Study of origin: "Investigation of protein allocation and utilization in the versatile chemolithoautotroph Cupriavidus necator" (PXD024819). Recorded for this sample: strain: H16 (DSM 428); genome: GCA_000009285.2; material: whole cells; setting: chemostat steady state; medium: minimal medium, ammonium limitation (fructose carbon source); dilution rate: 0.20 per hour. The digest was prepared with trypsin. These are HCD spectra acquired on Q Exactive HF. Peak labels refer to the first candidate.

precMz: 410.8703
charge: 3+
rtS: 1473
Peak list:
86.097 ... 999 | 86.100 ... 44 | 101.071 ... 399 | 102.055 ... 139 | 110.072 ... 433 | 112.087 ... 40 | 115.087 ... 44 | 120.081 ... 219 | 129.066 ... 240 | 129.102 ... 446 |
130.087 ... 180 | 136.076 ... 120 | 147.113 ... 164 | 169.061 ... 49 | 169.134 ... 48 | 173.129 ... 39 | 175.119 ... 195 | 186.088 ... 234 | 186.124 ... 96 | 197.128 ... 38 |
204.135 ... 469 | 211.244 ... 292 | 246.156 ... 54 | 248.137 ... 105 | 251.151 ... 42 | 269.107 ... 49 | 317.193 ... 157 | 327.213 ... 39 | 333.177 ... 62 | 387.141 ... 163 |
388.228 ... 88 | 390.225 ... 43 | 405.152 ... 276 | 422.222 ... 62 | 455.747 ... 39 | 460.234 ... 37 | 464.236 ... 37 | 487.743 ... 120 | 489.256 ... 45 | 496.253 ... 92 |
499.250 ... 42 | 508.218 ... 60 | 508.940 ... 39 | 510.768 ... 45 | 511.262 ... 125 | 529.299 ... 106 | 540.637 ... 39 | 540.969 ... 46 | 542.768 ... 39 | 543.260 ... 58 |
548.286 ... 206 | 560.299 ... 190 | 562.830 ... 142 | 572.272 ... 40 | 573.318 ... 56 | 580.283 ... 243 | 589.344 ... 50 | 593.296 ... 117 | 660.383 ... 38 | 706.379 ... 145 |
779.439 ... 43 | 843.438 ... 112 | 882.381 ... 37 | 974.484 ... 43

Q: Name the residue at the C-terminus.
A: Residue: lysine (K).

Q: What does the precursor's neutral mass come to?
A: Take the m/z, subtract 1.00728, multiply what remains by 3, and you get 1229.589 Da.

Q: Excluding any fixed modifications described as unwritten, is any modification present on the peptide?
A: Yes, the peptide is modified: oxidation on M7.

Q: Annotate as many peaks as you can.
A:
- imm. L/I, 86.097
- y2, 204.135
- y1-H2O, 129.102
- imm. H, 110.072
- a2, 101.071
- y10 2+, 580.283
- b2, 129.066
- int(GQ), 186.088
- y10-CH4SO 2+, 548.286
- y1-NH3, 130.087
- y1, 147.113
- y6, 706.379
- imm. E, 102.055
- y8 2+, 487.743
- y5, 593.296
- y7, 843.438
- y5-CH4SO, 529.299
- y2-H2O, 186.124
- y7 2+, 422.222
- y3, 333.177
- y9-NH3 2+, 543.260
- int(MH), 269.107
- y7-CH4SO, 779.439
- y7-CH4SO 2+, 390.225
- y8, 974.484
- int(HI), 251.151
- y8-CH4SO 2+, 455.747
- y9-H2O 2+, 542.768

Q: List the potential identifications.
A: AGQMHIM[+15.9949]LEGK (99%)

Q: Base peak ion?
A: The peak at m/z 86.097 is imm. L/I: the immonium ion of leucine or isoleucine.